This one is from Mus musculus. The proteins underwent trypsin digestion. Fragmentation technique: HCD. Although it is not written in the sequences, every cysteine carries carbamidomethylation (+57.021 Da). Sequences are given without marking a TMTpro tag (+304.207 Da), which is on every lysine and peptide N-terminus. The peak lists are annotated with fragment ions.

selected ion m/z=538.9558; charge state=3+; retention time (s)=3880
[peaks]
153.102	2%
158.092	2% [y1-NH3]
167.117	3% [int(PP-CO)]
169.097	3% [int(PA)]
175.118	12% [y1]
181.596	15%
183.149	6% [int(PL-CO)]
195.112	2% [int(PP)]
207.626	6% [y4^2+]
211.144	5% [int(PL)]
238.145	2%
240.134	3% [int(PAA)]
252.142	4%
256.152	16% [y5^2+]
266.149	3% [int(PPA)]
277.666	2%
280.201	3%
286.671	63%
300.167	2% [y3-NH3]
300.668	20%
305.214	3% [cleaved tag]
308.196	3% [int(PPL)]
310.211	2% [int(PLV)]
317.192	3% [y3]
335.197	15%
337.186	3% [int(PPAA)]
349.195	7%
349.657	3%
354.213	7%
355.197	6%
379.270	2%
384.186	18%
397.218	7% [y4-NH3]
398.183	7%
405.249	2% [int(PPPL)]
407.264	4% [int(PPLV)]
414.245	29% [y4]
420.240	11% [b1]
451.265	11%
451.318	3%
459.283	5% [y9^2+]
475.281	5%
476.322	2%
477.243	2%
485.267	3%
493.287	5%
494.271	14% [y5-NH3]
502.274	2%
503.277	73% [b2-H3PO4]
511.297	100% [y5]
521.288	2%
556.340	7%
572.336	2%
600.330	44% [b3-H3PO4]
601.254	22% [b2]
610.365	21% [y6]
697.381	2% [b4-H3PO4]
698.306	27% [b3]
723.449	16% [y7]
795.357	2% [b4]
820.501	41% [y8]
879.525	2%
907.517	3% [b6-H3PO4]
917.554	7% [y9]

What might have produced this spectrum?
- DT[Phospho]PPPLVPPAAR (99%)

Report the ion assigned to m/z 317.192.
m/z 317.192 is identified as y3, representing the last 3 residues (AAR), charge 1+.

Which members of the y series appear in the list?
y1, y3, y4, y5, y6, y7, y8 and y9.

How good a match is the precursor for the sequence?
We calculate m/z 538.9574, so the error is -2.9 ppm.

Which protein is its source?
Methylosome protein WDR77 (Wdr77, Q99J09), residues 4 to 15.